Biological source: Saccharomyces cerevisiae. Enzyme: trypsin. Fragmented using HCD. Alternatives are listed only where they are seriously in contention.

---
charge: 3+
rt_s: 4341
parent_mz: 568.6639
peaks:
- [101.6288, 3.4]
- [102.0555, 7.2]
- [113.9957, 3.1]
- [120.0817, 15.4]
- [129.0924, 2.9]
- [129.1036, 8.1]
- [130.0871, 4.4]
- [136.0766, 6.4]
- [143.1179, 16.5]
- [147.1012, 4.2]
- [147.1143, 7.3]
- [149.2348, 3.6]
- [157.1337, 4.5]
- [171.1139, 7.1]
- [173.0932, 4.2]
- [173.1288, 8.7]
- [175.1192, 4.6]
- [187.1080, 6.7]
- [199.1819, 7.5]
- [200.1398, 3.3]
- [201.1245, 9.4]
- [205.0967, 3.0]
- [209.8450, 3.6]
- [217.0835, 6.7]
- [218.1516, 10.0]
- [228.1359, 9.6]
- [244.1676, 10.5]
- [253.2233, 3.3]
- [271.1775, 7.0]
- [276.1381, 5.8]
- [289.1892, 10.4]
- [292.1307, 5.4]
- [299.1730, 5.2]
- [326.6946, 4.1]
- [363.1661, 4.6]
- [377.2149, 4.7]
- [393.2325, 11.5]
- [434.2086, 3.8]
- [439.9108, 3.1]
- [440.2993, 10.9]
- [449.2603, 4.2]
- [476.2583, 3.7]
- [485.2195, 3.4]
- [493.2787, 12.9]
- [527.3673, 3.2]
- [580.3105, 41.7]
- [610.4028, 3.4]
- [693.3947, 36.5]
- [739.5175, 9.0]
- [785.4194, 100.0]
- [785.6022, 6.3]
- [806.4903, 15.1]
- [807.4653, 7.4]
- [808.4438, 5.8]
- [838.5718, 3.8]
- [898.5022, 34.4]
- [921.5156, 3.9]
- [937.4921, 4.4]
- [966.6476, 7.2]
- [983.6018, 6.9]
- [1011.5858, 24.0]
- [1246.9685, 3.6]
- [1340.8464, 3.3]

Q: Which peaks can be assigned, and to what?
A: y(1) +K at 147.1143 | y(2) +A at 218.1516 | y(3) +A at 289.1892 | y(5) +GF at 493.2787 | y(6) +S at 580.3105 | y(7) +L at 693.3947 | b(4) at 440.2993 | b(7) +ETD at 785.4194 | b(8) +L at 898.5022 | b(9) +L at 1011.5858 | y(1)-H2O at 129.1036 | y(1)-NH3 at 130.0871 | y(2)-H2O at 200.1398 | y(2)-NH3 at 201.1245 | y(3)-H2O at 271.1775 | b(6)-H2O²⁺ at 326.6946 | int(GI-CO) at 143.1179 | int(GI) at 171.1139 | int(GF) at 205.0967 | int(TD) at 217.0835 | int(SGF) at 292.1307 | int(SGFA) at 363.1661 | Imm-E at 102.0555 | Imm-F at 120.0817

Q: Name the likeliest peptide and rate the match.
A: RGILETDLLLSGFAAK
Match confidence: 99%
Other contenders: none close

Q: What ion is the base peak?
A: What appears at m/z 785.4194 is b(7), namely the first 7 residues (RGILETD), charge 1+.

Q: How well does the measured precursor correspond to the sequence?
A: The theoretical m/z is 568.6612, which gives an error of +4.7 ppm.

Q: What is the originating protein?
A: Succinate dehydrogenase assembly factor 2, mitochondrial (SDH5, Q08230), residues 76 to 91.

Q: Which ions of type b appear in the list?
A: b4, b7, b8 and b9.